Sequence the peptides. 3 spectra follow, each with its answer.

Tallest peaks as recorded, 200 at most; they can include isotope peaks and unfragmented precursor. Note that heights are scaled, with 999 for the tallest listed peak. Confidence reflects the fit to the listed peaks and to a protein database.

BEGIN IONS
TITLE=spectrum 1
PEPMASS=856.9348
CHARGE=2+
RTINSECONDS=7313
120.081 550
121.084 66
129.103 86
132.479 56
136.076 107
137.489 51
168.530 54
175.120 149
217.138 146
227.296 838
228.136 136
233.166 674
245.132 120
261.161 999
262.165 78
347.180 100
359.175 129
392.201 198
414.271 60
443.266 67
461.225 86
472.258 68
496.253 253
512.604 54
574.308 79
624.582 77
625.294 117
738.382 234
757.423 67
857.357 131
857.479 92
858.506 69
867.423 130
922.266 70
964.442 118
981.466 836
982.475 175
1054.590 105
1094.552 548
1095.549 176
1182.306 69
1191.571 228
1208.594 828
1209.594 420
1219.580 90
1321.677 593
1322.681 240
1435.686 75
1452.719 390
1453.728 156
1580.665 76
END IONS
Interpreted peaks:
- 175.120: y1
- 496.253: y4
- 625.294: y5
- 738.382: y6
- 867.423: y7
- 981.466: y8
- 1094.552: y9
- 1208.594: y10
- 1321.677: y11
- 1452.719: y12
- 261.161: b2
- 392.201: b3
- 964.442: y8-NH3
- 1191.571: y10-NH3
- 1435.686: y12-NH3
- 233.166: a2
- 217.138: internal-LM-CO
- 228.136: internal-LN
- 245.132: internal-LM
- 359.175: internal-MLN
- 472.258: internal-LMLN
- 120.081: immonium F
- 121.084: immonium F isotope
- 262.165: b2 isotope
- 982.475: y8 isotope
- 1095.549: y9 isotope
- 1209.594: y10 isotope
- 1322.681: y11 isotope
- 1453.728: y12 isotope
Interpretation: FLMLNLNEIESSFR 0.99
Theoretical neutral mass: 1711.8603 Da | Intensity explained: 78% | Backbone bonds with an ion: 10 of 13

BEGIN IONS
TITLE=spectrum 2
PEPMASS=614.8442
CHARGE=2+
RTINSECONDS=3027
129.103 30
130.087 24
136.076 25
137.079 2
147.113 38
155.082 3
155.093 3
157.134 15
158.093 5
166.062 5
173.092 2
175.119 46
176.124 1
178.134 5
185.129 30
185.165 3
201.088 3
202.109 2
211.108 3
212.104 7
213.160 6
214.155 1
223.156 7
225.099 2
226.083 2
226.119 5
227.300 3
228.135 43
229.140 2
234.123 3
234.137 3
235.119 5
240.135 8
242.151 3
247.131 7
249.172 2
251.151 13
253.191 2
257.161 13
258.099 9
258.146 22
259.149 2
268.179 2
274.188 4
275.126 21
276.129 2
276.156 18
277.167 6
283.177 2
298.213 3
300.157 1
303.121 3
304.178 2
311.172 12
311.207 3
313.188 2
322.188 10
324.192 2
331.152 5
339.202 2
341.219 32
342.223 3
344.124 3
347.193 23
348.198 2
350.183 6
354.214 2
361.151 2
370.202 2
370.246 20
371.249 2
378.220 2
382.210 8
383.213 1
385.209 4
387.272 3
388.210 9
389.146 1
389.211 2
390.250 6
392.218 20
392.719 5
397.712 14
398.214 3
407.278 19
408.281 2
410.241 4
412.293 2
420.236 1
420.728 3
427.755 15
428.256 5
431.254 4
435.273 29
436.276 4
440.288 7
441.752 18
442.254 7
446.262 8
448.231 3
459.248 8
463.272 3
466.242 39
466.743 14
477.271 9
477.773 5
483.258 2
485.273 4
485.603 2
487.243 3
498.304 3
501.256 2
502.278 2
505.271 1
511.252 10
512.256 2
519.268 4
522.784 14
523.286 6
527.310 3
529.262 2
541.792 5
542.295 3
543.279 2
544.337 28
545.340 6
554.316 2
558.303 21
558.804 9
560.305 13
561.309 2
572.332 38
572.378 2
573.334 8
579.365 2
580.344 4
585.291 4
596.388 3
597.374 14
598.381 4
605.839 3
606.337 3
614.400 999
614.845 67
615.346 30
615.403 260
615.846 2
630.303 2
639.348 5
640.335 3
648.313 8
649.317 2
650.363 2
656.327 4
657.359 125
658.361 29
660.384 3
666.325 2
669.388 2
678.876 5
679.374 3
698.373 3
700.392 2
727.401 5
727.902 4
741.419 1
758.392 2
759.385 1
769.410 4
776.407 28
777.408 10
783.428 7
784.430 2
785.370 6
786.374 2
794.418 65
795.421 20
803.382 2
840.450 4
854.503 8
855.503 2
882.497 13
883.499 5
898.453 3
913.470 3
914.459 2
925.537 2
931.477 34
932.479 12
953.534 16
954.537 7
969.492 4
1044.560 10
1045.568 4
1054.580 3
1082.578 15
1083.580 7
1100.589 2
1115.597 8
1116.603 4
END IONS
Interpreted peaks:
- 147.113: y1
- 276.156: y2
- 347.193: y3
- 1044.560: y10
- 522.784: y10 2+
- 1115.597: y11
- 558.303: y11 2+
- 185.129: b2
- 585.291: b6
- 698.373: b7
- 769.410: b8
- 882.497: b9
- 953.534: b10
- 1082.578: b11
- 129.103: y1-H2O
- 130.087: y1-NH3
- 258.146: y2-H2O
- 157.134: a2
- 741.419: a8
- 854.503: a9
- 925.537: a10
- 1054.580: a11
- 605.839: p-H2O 2+
- 614.845: p 2+
- 298.213: internal-LAI
- 385.209: internal-EAAL
- 259.149: y2-H2O isotope
- 348.198: y3 isotope
- 523.286: y10 2+ isotope
- 558.804: y11 2+ isotope
- 606.337: p-H2O 2+ isotope
- 615.346: p 2+ isotope
- 615.846: p 2+ 2nd isotope
- 855.503: a9 isotope
- 883.499: b9 isotope
- 954.537: b10 isotope
- 1045.568: y10 isotope
- 1083.580: b11 isotope
- 1116.603: y11 isotope
Interpretation: LAEEAALAIAEK 0.98
Theoretical neutral mass: 1227.6711 Da | Intensity explained: 16% | Backbone bonds with an ion: 8 of 11

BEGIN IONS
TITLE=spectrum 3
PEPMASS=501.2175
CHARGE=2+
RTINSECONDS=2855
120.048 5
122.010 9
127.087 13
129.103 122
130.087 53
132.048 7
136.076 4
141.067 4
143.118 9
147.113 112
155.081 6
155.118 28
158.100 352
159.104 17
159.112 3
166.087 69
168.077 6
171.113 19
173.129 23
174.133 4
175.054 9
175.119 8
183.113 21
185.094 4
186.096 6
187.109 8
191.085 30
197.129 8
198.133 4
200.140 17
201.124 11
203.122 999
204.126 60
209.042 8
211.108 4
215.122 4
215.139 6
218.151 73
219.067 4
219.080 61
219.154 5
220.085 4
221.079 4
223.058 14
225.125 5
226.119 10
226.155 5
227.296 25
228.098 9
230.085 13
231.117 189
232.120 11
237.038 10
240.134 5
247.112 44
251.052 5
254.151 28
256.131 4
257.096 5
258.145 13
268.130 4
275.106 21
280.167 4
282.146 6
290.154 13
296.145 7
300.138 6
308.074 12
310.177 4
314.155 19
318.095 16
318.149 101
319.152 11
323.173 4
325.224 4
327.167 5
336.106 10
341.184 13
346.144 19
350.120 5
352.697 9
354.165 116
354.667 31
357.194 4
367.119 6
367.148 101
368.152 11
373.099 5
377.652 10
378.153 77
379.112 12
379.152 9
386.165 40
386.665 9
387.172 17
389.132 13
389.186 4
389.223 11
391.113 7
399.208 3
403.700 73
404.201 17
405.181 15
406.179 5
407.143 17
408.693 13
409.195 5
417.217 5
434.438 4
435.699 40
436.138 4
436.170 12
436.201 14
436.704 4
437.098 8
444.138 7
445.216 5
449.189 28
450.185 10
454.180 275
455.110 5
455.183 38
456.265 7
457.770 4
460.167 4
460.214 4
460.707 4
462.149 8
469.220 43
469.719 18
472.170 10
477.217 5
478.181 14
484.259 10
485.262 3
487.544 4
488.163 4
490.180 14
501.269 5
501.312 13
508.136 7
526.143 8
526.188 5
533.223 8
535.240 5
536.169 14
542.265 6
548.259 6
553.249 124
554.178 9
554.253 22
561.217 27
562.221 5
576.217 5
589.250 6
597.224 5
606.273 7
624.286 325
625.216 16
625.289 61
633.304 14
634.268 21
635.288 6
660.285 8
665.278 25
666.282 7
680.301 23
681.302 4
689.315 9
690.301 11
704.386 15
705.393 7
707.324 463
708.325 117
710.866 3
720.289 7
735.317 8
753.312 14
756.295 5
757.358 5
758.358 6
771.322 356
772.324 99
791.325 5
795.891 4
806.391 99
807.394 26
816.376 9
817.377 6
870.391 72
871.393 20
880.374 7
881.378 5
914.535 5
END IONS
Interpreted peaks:
- 147.113: y1
- 218.151: y2
- 367.148: y3
- 454.180: y4
- 553.249: y5
- 624.286: y6
- 771.322: y7
- 386.165: y7 2+
- 870.391: y8
- 435.699: y8 2+
- 231.117: b2
- 378.153: b3
- 449.189: b4
- 548.259: b5
- 635.288: b6
- 129.103: y1-H2O
- 130.087: y1-NH3
- 200.140: y2-H2O
- 201.124: y2-NH3
- 350.120: y3-NH3
- 436.170: y4-H2O
- 219.080: y4-NH3 2+
- 535.240: y5-H2O
- 606.273: y6-H2O
- 707.324: y7-CH4SO
- 753.312: y7-H2O
- 354.165: y7-CH4SO 2+
- 377.652: y7-NH3 2+
- 806.391: y8-CH4SO
- 403.700: y8-CH4SO 2+
- 314.155: b3-CH4SO
- 484.259: b5-CH4SO
- 720.289: b7-CH4SO
- 791.325: b8-CH4SO
- 203.122: a2
- 469.220: p-CH4SO 2+
- 143.118: internal-AV-CO
- 159.112: internal-VS-CO
- 171.113: internal-AV
- 187.109: internal-VS
- 209.042: internal-SC[+45.9877]-CO
- 237.038: internal-SC[+45.9877]
- 240.134: internal-AVS-H2O
- 247.112: internal-VM[+15.9949]
- 258.145: internal-AVS
- 308.074: internal-SC[+45.9877]A
- 318.095: internal-VSC[+45.9877]-H2O
- 318.149: internal-VM[+15.9949]A
- 336.106: internal-VSC[+45.9877]
- 405.181: internal-M[+15.9949]AVS
- 407.143: internal-AVSC[+45.9877]
- 417.217: internal-VM[+15.9949]AV
- 204.126: a2 isotope
- 219.154: y2 isotope
- 232.120: b2 isotope
- 319.152: internal-VM[+15.9949]A isotope
- 354.667: y7-CH4SO 2+ isotope
- 368.152: y3 isotope
- 379.152: b3 isotope
- 386.665: y7 2+ isotope
- 404.201: y8-CH4SO 2+ isotope
- 436.201: y8 2+ isotope
- 436.704: y8 2+ 2nd isotope
- 455.183: y4 isotope
- 469.719: p-CH4SO 2+ isotope
- 485.262: b5-CH4SO isotope
- 554.253: y5 isotope
- 625.289: y6 isotope
- 708.325: y7-CH4SO isotope
- 772.324: y7 isotope
- 807.394: y8-CH4SO isotope
- 871.393: y8 isotope
Interpretation: MVM[+15.9949]AVSC[+45.9877]AK 0.99
Theoretical neutral mass: 1000.4214 Da | Intensity explained: 77% | Backbone bonds with an ion: 8 of 8

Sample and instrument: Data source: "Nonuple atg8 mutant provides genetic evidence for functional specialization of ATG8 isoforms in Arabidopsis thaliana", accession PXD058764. The biological source of the sample is Arabidopsis thaliana. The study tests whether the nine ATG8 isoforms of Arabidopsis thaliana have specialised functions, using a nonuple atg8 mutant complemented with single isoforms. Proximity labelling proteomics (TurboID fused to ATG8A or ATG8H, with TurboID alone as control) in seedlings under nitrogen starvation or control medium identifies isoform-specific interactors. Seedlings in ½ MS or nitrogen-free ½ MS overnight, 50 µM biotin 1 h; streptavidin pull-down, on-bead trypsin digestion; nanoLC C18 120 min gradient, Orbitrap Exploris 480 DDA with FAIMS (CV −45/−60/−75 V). Sample details: strain: Col-0; material: seedlings, 7-day-old; extract: streptavidin pull-down of biotinylated proteins, on-bead trypsin digest. enzyme=trypsin. Acquisition details: instrument Orbitrap Exploris 480, fragmentation HCD.